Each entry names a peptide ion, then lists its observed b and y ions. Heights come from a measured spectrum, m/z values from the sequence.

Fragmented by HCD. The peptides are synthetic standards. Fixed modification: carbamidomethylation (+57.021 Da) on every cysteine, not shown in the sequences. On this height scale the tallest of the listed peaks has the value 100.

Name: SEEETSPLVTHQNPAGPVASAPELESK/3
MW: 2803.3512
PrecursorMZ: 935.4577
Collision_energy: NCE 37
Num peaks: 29
147.113 7 y1
217.082 78 b2
234.145 26 y2
346.124 27 b3
363.187 14 y3
466.240 6 y9++
475.167 9 b4
476.271 26 y4
564.301 2 y11++
576.215 5 b5
605.314 5 y5
676.856 2 y14++
702.367 100 y6
773.404 27 y7
860.436 31 y8
866.437 2 y17++
916.961 3 y18++
931.473 35 y9
966.495 2 y19++
1030.542 6 y10
1071.563 6 y21++
1115.079 2 y22++
1127.594 15 y11
1165.603 2 y23++
1184.616 22 y12
1255.653 6 y13
1352.706 21 y14
1452.660 5 b13
1466.749 4 y15

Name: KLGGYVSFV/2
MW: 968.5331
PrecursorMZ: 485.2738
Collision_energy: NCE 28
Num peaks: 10
118.086 74 y1
242.186 3 b2
265.155 57 y2
309.684 1 b6++
352.187 4 y3
353.200 5 b7++
519.293 22 b5
618.361 40 b6
705.393 100 b7
852.461 87 b8

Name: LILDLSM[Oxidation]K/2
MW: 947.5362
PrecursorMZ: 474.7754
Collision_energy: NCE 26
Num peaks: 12
147.113 1 y1
227.175 37 b2
294.148 3 y2
340.259 1 b3
361.691 3 y6++
381.180 6 y3
418.233 2 y7++
455.286 2 b4
494.264 18 y4
609.291 18 y5
722.375 100 y6
835.459 10 y7

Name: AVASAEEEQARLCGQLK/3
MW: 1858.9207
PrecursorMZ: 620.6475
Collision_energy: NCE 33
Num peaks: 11
147.113 25 y1
171.113 44 b2
242.150 9 b3
260.197 10 y2
445.277 6 y4
605.308 6 y5
666.340 17 y11++
730.862 26 y12++
766.380 30 y13++
809.896 44 y14++
845.415 100 y15++

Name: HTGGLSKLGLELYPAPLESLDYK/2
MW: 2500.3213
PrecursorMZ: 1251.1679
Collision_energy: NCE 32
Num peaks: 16
147.113 12 y1
239.114 26 b2
310.176 52 y2
425.203 19 y3
466.241 29 b5
538.287 13 y4
553.273 13 b6
625.319 26 y5
681.368 25 b7
964.499 68 y8
1093.600 21 b11
1132.589 100 y10
1206.684 28 b12
1295.652 21 y11
1369.747 41 b13
1537.837 15 b15

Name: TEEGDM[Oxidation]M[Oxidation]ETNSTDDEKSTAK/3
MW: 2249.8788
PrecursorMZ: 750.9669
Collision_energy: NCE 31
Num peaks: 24
147.113 12 y1
218.150 7 y2
231.098 100 b2
360.140 15 b3
389.701 9 y7++
406.230 19 y4
532.189 8 b5
534.325 7 y5
541.254 11 y10++
598.276 13 y11++
648.799 12 y12++
663.367 12 y6
713.321 9 y13++
778.394 14 y7
786.838 21 y14++
860.356 14 y15++
893.421 20 y8
917.870 10 y16++
946.380 27 y17++
994.469 16 y9
1010.902 34 y18++
1081.501 18 y10
1195.544 10 y11
1296.591 15 y12

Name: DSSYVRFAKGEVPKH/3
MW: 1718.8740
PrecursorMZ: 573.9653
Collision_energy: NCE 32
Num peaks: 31
156.077 100 y1
203.066 8 b2
240.650 1 y4++
284.172 2 y2
290.098 2 b3
333.682 2 y6++
354.669 1 b6++
381.224 19 y3
397.730 2 y7++
453.162 1 b4
480.293 3 y4
527.769 1 b9++
556.280 4 b10++
584.833 2 y10++
609.336 1 y5
620.801 3 b11++
634.367 6 y11++
666.357 10 y6
670.336 2 b12++
708.331 2 b6
715.899 7 y12++
718.862 3 b13++
759.415 14 y13++
782.910 13 b14++
794.452 3 y7
802.931 1 y14++
855.400 2 b7
926.437 5 b8
1054.532 2 b9
1240.596 4 b11
1339.664 4 b12

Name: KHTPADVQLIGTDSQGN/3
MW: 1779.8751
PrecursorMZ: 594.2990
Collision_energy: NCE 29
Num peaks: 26
133.061 100 y1
190.082 72 y2
266.161 11 b2
318.141 10 y3
325.666 6 b6++
367.209 19 b3
375.201 10 b7++
405.173 4 y4
439.230 49 b8++
495.772 84 b9++
535.299 6 b5
552.314 39 b10++
580.825 11 b11++
631.349 6 b12++
650.326 20 b6
678.269 16 y7
688.862 25 b13++
732.378 16 b14++
749.394 14 b7
791.353 12 y8
796.407 49 b15++
824.918 17 b16++
877.453 27 b8
990.537 35 b9
1103.621 18 b10
1160.642 5 b11